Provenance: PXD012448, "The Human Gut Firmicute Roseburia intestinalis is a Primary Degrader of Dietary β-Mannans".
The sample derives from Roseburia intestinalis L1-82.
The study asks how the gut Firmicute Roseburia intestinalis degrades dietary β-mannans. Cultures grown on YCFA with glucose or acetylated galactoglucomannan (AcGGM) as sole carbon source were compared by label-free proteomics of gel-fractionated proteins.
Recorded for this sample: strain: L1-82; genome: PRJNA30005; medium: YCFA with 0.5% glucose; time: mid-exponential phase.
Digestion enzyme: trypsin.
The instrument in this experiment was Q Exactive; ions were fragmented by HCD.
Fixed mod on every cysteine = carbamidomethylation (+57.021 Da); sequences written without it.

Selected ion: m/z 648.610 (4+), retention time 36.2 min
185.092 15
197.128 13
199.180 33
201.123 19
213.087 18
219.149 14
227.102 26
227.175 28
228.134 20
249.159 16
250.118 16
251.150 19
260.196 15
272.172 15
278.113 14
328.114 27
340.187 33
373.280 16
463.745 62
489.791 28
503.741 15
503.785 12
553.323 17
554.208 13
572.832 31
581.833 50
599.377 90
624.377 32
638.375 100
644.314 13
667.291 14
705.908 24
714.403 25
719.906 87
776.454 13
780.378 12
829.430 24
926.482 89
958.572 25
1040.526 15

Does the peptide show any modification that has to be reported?
No, nothing to report.

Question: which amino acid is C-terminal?
Lysine, K.

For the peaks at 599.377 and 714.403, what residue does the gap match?
Gap 115.026: aspartate (D), residue mass 115.027.

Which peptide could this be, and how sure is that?
KQEKEIHIVGLYINPDDPELLK
Confidence in the match: very strong

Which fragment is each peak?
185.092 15 b3-NH3++
197.128 13 ?
199.180 33 internal-LL-CO
201.123 19 ?
213.087 18 internal-PD
219.149 14 ?
227.102 26 internal-PE
227.175 28 internal-LL
228.134 20 internal-IN
249.159 16 ?
250.118 16 ?
251.150 19 internal-IH
260.196 15 y2+
272.172 15 ?
278.113 14 ?
328.114 27 internal-PDD
340.187 33 internal-PEL
373.280 16 y3+
463.745 62 y8++
489.791 28 ?
503.741 15 ?
503.785 12 b8++
553.323 17 b9++
554.208 13 internal-PDDPE
572.832 31 b10-H2O++
581.833 50 b10++
599.377 90 y5+
624.377 32 ?
638.375 100 b11++
644.314 13 ?
667.291 14 internal-PDDPEL
705.908 24 ?
714.403 25 y6+
719.906 87 b12++
776.454 13 b13++
780.378 12 ?
829.430 24 y7+
926.482 89 y8+
958.572 25 ?
1040.526 15 y9+

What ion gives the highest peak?
You are looking at b11++ at m/z 638.375, which corresponds to the first 11 residues (KQEKEIHIVGL), charge 2+.

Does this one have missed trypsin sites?
Yes; the enzyme missed 2, after K1 and K4.